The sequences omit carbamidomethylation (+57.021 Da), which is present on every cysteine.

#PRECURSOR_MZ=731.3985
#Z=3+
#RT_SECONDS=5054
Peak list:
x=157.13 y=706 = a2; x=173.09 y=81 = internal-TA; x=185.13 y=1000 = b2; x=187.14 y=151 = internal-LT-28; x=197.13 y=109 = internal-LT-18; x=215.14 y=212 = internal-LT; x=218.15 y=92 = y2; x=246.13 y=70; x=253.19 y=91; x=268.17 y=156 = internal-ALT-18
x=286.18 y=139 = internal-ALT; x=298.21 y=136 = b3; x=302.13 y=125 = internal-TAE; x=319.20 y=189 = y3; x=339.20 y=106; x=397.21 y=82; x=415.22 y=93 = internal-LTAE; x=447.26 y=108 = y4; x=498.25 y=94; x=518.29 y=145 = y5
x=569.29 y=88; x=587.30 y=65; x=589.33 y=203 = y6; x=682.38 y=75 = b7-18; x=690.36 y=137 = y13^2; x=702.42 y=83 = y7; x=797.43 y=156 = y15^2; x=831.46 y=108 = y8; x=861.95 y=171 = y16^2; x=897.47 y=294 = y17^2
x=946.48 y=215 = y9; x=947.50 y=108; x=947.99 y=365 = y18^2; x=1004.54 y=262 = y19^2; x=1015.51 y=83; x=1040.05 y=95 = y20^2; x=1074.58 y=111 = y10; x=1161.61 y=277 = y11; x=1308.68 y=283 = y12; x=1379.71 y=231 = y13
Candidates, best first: {"LALTAETLAFSKDEIAAQTAK": "99%"}
Theoretical neutral mass: 2191.1736 Da; Precursor mass error: +0.0 ppm; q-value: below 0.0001; Protein match: Histidinol dehydrogenase (hisD, A1B3F7); Position in protein: 59-79; Taxon: Paracoccus denitrificans; Observed mass: 2191.174 Da; Order not fixed by the main ion series: T7-L8, A20-K21

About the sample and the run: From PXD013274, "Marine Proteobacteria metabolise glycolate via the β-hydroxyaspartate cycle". Organism of origin: Paracoccus denitrificans PD1222. Mid-exponential cells in minimal medium with succinate or glycolate; SDS lysis with heat and sonication, TCEP reduction, iodoacetamide alkylation, SP3 cleanup, trypsin digestion, C18 desalting; LC-MS/MS on Q Exactive. Sample details: strain: PD1222; material: cells; time: mid-exponential phase; extract: SDS lysate, tryptic peptides (SP3). Protein digestion was performed with trypsin. Instrument for these spectra: Q Exactive.